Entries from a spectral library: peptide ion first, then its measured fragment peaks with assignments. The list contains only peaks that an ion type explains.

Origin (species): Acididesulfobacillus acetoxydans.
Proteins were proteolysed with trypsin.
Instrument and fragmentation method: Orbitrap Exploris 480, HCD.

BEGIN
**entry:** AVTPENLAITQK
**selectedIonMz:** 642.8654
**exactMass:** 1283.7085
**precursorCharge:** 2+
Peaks
<101.072, 1034> immonium Q
<102.056, 1357> immonium E
<129.103, 6147> y1-H2O
<130.086, 915> y1-NH3
<143.119, 5542> a2
<147.113, 1907> y1
<171.114, 7847> b2
<199.108, 1172> internal TP
<200.140, 1006> internal NL-CO
<227.103, 985> internal PE
<228.134, 764> internal NL
<272.162, 2107> b3
<341.145, 981> internal PEN
<376.221, 2327> y3
<489.306, 1340> y4
<507.288, 10000> y9²⁺
<548.803, 981> y10-H2O²⁺
<557.812, 3547> y10²⁺
<560.344, 2404> y5
<638.356, 1146> internal PENLAI
<787.472, 2864> y7
<916.513, 1842> y8
<1013.568, 9209> y9
<1114.616, 2260> y10
END
Confidence in the match: 0.99

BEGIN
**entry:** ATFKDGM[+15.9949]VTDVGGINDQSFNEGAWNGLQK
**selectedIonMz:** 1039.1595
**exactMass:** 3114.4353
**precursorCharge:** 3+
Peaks
<101.072, 798> immonium Q
<120.082, 2472> immonium F
<129.103, 2184> y1-H2O
<130.087, 865> y1-NH3
<147.114, 1791> y1
<228.136, 868> internal IN
<230.079, 1101> internal ND
<244.094, 1226> internal DQ
<257.163, 1388> y2-H2O
<258.146, 1902> y2-NH3
<275.173, 2490> y2
<285.158, 789> internal GIN
<302.152, 827> b3-H2O
<388.260, 999> y3
<445.168, 744> internal NDQS
<445.279, 4929> y4
<541.749, 1377> b10²⁺
<559.323, 5552> y5
<563.286, 1377> b5
<620.307, 772> b6
<648.300, 961> b13²⁺
<728.376, 917> y6-NH3
<745.404, 6099> y6
<767.351, 2017> b7
<816.441, 2661> y7
<866.413, 2322> b8
<873.462, 10000> y8
<967.460, 1537> b9
<984.487, 1096> y9-H2O
<1002.505, 4333> y9
<1064.483, 933> b10-H2O
<1082.491, 3452> b10
<1116.552, 6118> y10
<1163.537, 961> b11-H2O
<1181.561, 4255> b11
<1238.578, 1283> b12
<1263.620, 4104> y11
<1295.603, 2483> b13
<1333.630, 1158> y12-NH3
<1350.648, 4351> y12
<1408.690, 1748> b14
<1461.690, 1050> y13-NH3
<1478.722, 1077> y13
<1593.740, 1030> y14
<1707.782, 1316> y15
END
Confidence in the match: 0.99